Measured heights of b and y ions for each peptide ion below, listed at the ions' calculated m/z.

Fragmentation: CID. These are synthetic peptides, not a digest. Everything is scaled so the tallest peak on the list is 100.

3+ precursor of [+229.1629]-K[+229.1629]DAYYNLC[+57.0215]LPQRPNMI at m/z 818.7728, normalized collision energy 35
294.218;1 <b1++>|315.673;7 <y5++>|351.731;24 <b2++>|377.185;2 <y3>|379.703;1 <y6++>
387.250;9 <b3++>|428.229;7 <y7++>|468.781;12 <b4++>|474.238;6 <y4>|484.771;2 <y8++>
550.313;17 <b5++>|564.786;13 <y9++>|587.428;24 <b1>|607.335;67 <b6++>|621.328;3 <y10++>
630.339;12 <y5>|663.877;44 <b7++>|678.350;20 <y11++>|702.455;22 <b2>|743.892;87 <b8++>
758.398;12 <y6>|759.881;13 <y12++>|773.492;21 <b3>|800.434;76 <b9++>|841.413;2 <y13++>
848.960;3 <b10++>|855.451;100 <y7>|876.932;2 <y14++>|912.990;4 <b11++>|934.445;4 <y15++>
936.555;10 <b4>|968.535;25 <y8>|991.040;24 <b12++>|1039.567;7 <b13++>|1096.588;8 <b14++>
1099.619;4 <b5>|1128.565;33 <y9>|1162.108;4 <b15++>|1213.662;4 <b6>|1241.649;9 <y10>
1326.746;3 <b7>|1355.692;7 <y11>|1486.776;1 <b8>|1518.756;2 <y12>|1599.860;2 <b9>
1681.819;2 <y13>|1752.856;3 <y14>

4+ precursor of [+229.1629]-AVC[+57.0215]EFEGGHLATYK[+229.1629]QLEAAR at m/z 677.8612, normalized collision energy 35
301.207;2 <b1>|317.193;4 <y3>|400.276;6 <b2>|446.236;3 <y4>|522.822;5 <y7++>
543.981;25 <y12+++>|559.320;2 <y5>|560.306;7 <b3>|562.988;5 <y13+++>|581.995;39 <y14+++>
604.353;11 <y8++>|608.785;54 <b9++>|625.009;5 <y15+++>|654.877;16 <y9++>|665.327;14 <b10++>
687.378;2 <y6>|689.349;27 <b4>|690.396;100 <y10++>|700.845;9 <b11++>|717.375;7 <b15+++>
746.938;47 <y11++>|751.369;1 <b12++>|755.070;2 <b16+++>|770.390;2 <y18+++>|798.084;16 <b17+++>
803.413;3 <y19+++>|815.467;12 <y12++>|821.763;8 <b18+++>|836.417;9 <b5>|843.978;10 <y13++>
845.442;12 <b19+++>|872.489;38 <y14++>|937.010;22 <y15++>|965.460;16 <b6>|1010.544;4 <y16++>
1011.530;1 <b14++>|1022.481;4 <b7>|1075.066;2 <y17++>|1079.503;15 <b8>

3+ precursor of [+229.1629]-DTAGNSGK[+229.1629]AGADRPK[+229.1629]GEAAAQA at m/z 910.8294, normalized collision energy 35
345.197;13 <b1>|446.245;5 <b2>|517.282;5 <b3>|574.303;3 <b4>|595.333;11 <b8++>
614.354;87 <y10++>|617.289;3 <y7>|630.851;8 <b9++>|659.362;6 <b10++>|671.867;3 <y11++>
688.346;10 <b5>|694.880;6 <b11++>|707.386;2 <y12++>|735.897;3 <y13++>|752.394;100 <b12++>
771.415;6 <y14++>|775.378;6 <b6>|830.444;16 <b13++>|832.400;10 <b7>|878.971;6 <b14++>
950.044;3 <y15++>|974.547;3 <y8>|978.555;16 <y16++>|1022.071;13 <y17++>|1057.600;5 <b15++>
1071.600;27 <y9>|1079.092;8 <y18++>|1086.110;3 <b16++>|1107.603;19 <y19++>|1143.122;14 <y20++>
1150.632;8 <b17++>|1186.150;10 <b18++>|1189.658;5 <b8>|1193.646;60 <y21++>|1221.669;13 <b19++>
1227.701;44 <y10>|1257.187;27 <b20++>|1260.695;5 <b9>|1342.728;3 <y11>|1388.753;2 <b11>
1470.786;3 <y13>|1503.780;37 <b12>|1541.823;3 <y14>

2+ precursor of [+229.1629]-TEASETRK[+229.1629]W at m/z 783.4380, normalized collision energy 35
331.218;14 <b1>|410.256;8 <y4++>|460.260;41 <b2>|474.777;1 <y5++>|502.764;9 <b7++>
518.293;5 <y6++>|531.298;22 <b3>|553.811;78 <y7++>|562.355;27 <y2>|618.330;32 <b4>
681.393;91 <b8++>|718.456;15 <y3>|747.372;100 <b5>|819.504;89 <y4>|848.420;12 <b6>
948.546;10 <y5>|1004.521;23 <b7>|1035.578;19 <y6>|1106.616;47 <y7>|1235.658;16 <y8>

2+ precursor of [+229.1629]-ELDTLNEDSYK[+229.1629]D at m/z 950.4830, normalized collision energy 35
587.324;45 <b3>|688.371;18 <b4>|741.398;55 <y4>|801.456;9 <b5>|856.425;9 <y5>
883.964;100 <b11++>|915.498;9 <b6>|1099.510;18 <y7>|1159.568;36 <b8>|1313.642;36 <y9>

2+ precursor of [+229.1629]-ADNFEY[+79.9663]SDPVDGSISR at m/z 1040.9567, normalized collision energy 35
375.235;1 <y3>|415.722;1 <y8++>|416.234;12 <b2>|462.267;2 <y4>|519.289;42 <y5>
530.277;3 <b3>|634.315;4 <y6>|677.346;3 <b4>|733.384;1 <y7>|806.388;6 <b5>
830.437;100 <y8>|945.464;2 <y9>|1032.496;11 <y10>|1049.418;2 <b6>|1136.450;4 <b7>
1251.477;86 <b8>|1275.525;5 <y11>|1348.530;1 <b9>|1447.598;3 <b10>|1551.636;3 <y13>
1562.625;31 <b11>|1665.679;7 <y14>|1780.706;1 <y15>

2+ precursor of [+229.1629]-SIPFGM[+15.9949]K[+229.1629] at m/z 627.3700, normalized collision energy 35
317.202;40 <b1>|376.276;9 <y1>|412.731;18 <y5++>|430.286;91 <b2>|469.273;4 <y6++>
523.311;4 <y2>|527.339;2 <b3>|580.333;7 <y3>|674.407;7 <b4>|727.401;3 <y4>
731.429;3 <b5>|824.454;100 <y5>|878.464;4 <b6>|937.538;6 <y6>

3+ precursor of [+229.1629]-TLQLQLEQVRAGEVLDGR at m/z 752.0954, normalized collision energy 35
232.140;24 <y2>|331.218;2 <b1>|444.302;5 <b2>|559.320;7 <y5>|572.361;12 <b3>
600.328;7 <y11++>|685.445;5 <b4>|719.933;5 <b10++>|785.421;2 <y14++>|813.503;12 <b5>
816.421;7 <y8>|848.483;26 <b13++>|898.017;14 <b14++>|905.992;5 <y16++>|926.587;5 <b6>
954.559;10 <b15++>|962.534;10 <y17++>|1012.073;100 <b16++>|1040.584;7 <b17++>|1055.630;10 <b7>
1183.688;2 <b8>